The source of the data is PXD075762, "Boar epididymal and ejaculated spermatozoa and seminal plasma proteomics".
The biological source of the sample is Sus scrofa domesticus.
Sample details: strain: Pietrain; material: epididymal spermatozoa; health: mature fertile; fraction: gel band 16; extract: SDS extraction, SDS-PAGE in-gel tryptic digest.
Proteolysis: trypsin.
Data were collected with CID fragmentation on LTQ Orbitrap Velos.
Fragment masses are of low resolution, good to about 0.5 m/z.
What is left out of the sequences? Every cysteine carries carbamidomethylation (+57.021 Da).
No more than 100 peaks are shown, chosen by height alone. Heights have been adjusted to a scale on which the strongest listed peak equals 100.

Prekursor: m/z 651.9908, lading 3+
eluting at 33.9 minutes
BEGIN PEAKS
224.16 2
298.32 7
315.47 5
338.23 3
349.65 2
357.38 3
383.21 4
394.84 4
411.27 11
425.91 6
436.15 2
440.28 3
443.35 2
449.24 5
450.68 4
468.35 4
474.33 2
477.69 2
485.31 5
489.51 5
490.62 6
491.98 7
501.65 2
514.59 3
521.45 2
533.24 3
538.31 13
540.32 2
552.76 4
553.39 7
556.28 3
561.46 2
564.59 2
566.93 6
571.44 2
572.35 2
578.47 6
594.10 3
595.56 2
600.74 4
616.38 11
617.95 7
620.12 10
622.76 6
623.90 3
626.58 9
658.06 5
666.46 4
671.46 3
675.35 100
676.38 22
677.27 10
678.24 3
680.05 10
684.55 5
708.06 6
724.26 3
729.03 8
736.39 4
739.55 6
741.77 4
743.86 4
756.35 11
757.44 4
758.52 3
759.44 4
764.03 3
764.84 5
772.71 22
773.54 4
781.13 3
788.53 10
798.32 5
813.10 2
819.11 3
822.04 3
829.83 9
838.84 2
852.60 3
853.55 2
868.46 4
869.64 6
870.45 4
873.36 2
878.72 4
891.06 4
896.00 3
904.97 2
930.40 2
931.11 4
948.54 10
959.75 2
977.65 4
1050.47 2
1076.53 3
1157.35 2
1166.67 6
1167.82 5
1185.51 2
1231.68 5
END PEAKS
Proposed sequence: (-17.03)-QSVLGQKPGCKIPECNR [confident]
Modifications: cyclisation to pyroglutamate on the N-terminus; Monoisotopic mass: 1952.9561 Da; Precursor mass error: -2.8 ppm; Share of listed intensity explained: 35%; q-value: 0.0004; From protein: Testis expressed 54 (TEX54, A0A8W4FMD0)
Peak annotations: 298.32 b3, 411.27 b4 or b8²⁺, 449.24 y3, 468.35 b5, 675.35 y5, 676.38 y5 13C, 680.05 y11²⁺ or b13-H2O²⁺, 772.71 y13²⁺, 788.53 y6, 1076.53 y8, 1166.67 b11, 1167.82 b11 13C